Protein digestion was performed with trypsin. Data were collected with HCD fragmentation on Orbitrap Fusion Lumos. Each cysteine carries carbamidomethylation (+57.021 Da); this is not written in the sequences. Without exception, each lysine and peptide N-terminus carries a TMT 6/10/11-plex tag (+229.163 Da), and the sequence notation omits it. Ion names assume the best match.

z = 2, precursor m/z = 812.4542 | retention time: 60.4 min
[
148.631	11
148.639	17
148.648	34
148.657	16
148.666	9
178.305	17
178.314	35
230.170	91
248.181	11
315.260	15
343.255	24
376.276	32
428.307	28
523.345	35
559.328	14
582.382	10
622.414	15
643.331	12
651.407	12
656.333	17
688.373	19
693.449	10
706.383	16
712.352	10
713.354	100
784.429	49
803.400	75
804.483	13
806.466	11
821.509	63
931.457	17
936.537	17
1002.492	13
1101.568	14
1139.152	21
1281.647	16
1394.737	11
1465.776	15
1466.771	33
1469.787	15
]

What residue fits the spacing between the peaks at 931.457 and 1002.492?
Gap: 71.035 | Match: alanine (A) | Residue mass: 71.037

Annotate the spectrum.
230.170: whole tag; 315.260: a1; 343.255: b1; 376.276: y1; 523.345: y2; 559.328: b3; 622.414: y3; 688.373: b4; 693.449: y4; 803.400: b5; 804.483: y5-NH3; 821.509: y5; 931.457: b6; 936.537: y6; 1002.492: b7; 1101.568: b8; 1281.647: y9

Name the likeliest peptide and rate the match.
1. LSEEDQAVFK	0.99

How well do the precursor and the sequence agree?
Expected m/z 812.4533; deviation +1.1 ppm.

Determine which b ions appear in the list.
b1, b3, b4, b5, b6, b7 and b8.

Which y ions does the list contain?
y1, y2, y3, y4, y5, y6 and y9.